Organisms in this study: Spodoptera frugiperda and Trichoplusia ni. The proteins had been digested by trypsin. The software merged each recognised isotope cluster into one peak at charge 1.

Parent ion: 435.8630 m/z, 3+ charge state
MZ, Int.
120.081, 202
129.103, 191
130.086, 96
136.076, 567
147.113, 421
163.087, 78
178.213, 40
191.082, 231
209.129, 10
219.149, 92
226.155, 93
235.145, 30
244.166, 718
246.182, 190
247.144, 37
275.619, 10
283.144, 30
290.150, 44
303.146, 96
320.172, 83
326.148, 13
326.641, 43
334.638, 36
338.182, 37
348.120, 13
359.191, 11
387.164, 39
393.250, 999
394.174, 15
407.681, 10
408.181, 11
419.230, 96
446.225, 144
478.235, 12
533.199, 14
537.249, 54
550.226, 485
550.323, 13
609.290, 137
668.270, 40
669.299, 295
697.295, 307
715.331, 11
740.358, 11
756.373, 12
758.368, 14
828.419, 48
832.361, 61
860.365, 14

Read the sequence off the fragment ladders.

For precursor m/z 435.8630 and charge 3+: neutral mass 1304.567 Da.

y ladder as read from the C-terminus, with water plus a proton (19.018) as the base:
y1 147.113: +128.095 = K
y2 244.166: +97.053 = P
y3 359.191: +115.025 = D
y4 446.225: +87.034 = S
y5 609.290: +163.065 = Y
Gap between the last y ion and the whole peptide (MH+): 696.28 = residues not identified by this step

Series: b; read from: N-terminus; start: a proton (1.007):
b2 320.172: +319.165 = a gap, perhaps R + Y
b4 550.226: +230.054 = tentatively D + D
b5 697.295: +147.069 = F
b6 860.365: +163.070 = Y

Partial sequence: <gap 319.165><gap 230.054>FYSDPK.

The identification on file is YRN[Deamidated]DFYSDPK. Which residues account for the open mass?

YR accounts for the 319.165 gap (calc. 319.164).
N[Deamidated]D accounts for the 230.054 gap (calc. 230.054).
Calculated mass 1304.567 Da; observed 1304.567 Da.

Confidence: 95%
Explained peaks:
y1	147.11
y2	244.17
y3	359.19
y4	446.23
y5	609.29
b2	320.17
b4	550.23
b4^2	275.62
b5	697.30
b6	860.37
y1-H2O	129.10
y1-NH3	130.09
y2-H2O	226.16
b2-NH3	303.15
b4-NH3	533.20
a5	669.30
a6	832.36
internal-RN[Deamidated]D	387.16
immonium F	120.08
immonium Y	136.08